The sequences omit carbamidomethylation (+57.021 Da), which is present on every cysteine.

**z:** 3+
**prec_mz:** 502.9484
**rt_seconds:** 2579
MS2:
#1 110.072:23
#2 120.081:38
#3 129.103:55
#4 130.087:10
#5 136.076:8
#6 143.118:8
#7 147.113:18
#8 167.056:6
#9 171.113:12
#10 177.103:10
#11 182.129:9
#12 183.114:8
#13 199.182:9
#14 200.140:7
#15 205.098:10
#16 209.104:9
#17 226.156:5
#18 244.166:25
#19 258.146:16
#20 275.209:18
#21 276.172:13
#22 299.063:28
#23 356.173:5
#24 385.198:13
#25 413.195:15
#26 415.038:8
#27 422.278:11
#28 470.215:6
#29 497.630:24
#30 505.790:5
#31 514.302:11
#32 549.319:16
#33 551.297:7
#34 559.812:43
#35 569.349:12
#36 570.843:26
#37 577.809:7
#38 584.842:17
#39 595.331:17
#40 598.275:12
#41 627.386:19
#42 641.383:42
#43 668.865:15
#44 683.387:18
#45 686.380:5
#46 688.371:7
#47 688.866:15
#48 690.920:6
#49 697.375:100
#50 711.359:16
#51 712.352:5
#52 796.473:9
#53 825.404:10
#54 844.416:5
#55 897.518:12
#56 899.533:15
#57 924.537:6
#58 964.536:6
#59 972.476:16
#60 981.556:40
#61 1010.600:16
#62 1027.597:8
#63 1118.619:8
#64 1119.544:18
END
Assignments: 110.072: H immonium, 120.081: F immonium, 129.103: y1-H2O+, 130.087: y1-NH3+, 143.118: a2+, 147.113: y1+, 171.113: b2+, 177.103: int(GF-CO), 205.098: int(GF), 209.104: int(AH), 275.209: y2+, 276.172: int(FK), 356.173: int(FAH), 413.195: int(GFAH), 422.278: y3+, 551.297: y9-NH3++, 559.812: y9++, 569.349: y4+, 595.331: y10++, 668.865: y11++, 683.387: y5+, 688.866: y12-NH3++, 697.375: y12++, 711.359: b7+, 796.473: y6+, 924.537: y7+, 964.536: y8-NH3+, 981.556: y8+, 1118.619: y9+
Peptide candidates:
* IGFAHGQINFFKK, 99%
Modified residues: none
Elemental formula: C73H107N19O16
Theoretical neutral mass: 1505.8143 Da
Matched intensity: 56%
Protein match: DCC-interacting protein 13-beta (APPL2, Q8NEU8)
Position in protein: 201-213
Species: Homo sapiens
Measured neutral mass: 1505.823 Da
Residues whose order the peaks leave open: none

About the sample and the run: The sample was obtained from Homo sapiens. Fragment ions were generated by HCD.